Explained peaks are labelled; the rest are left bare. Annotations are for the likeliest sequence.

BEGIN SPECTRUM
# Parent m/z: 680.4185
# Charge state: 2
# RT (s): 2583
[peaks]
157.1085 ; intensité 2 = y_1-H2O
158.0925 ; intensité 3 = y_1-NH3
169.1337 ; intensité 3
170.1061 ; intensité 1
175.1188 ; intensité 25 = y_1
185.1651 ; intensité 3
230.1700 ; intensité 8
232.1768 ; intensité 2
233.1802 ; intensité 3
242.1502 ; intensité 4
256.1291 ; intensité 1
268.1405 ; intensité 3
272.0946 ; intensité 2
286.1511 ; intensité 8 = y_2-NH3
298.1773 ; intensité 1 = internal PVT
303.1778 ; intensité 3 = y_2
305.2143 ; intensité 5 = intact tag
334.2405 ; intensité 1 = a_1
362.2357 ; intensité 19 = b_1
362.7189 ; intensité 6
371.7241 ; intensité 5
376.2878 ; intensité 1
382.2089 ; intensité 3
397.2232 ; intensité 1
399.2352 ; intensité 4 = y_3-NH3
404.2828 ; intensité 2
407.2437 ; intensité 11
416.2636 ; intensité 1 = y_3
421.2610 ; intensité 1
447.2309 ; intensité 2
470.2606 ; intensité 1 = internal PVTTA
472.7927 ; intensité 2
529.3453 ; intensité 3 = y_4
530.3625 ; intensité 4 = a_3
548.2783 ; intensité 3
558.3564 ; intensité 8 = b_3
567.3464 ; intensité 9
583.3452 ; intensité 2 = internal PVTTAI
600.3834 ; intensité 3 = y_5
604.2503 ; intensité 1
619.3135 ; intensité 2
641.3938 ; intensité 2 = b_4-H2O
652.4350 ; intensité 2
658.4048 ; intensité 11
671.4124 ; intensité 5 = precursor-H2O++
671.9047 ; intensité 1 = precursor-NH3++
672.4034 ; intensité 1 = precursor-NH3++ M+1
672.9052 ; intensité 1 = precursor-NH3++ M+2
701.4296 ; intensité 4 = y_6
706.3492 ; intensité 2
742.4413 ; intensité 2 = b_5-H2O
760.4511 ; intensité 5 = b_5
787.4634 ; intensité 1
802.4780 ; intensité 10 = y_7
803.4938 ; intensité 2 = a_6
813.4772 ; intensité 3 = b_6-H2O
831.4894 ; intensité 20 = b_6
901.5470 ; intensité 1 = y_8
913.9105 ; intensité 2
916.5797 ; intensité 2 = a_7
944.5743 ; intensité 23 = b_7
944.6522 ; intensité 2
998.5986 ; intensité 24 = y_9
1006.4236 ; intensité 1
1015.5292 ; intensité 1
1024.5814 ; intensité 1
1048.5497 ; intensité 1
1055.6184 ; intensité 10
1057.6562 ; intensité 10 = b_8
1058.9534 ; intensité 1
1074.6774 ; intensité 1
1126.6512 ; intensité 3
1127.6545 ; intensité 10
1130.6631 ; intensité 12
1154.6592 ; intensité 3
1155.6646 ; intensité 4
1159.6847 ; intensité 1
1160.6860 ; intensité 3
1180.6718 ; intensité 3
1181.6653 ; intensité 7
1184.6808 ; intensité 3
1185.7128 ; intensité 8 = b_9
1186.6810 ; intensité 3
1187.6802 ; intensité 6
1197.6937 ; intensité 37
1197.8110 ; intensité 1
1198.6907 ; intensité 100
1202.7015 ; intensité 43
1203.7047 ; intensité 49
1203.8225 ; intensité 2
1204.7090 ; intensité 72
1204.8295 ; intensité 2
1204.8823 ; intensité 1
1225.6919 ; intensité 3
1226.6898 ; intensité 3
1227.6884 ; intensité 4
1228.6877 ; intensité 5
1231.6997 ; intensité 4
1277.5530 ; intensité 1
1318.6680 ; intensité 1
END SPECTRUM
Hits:
- [TMTpro]-GPVTTAIIQR 0.99
Mods: a TMTpro tag on the N-terminus
Elemental formula: C54[13C]7H107N15[15N]2O17
Mass error: +1.3 ppm
Matched intensity: 30%
Cleavages seen: 9 of 9
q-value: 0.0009
From protein: Translation initiation factor IF-2, mitochondrial (Mtif2, Q91YJ5)
Position in protein: 369-378
Neutral mass: 1358.822 Da
Order not shown by the fragments: none

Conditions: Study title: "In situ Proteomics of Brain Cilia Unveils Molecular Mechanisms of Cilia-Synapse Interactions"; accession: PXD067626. The biological material was derived from Mus musculus. The sample: extract: streptavidin-enriched biotinylated proteins; fraction: fraction 9. Protease for the digest: trypsin. Acquired with HCD fragmentation.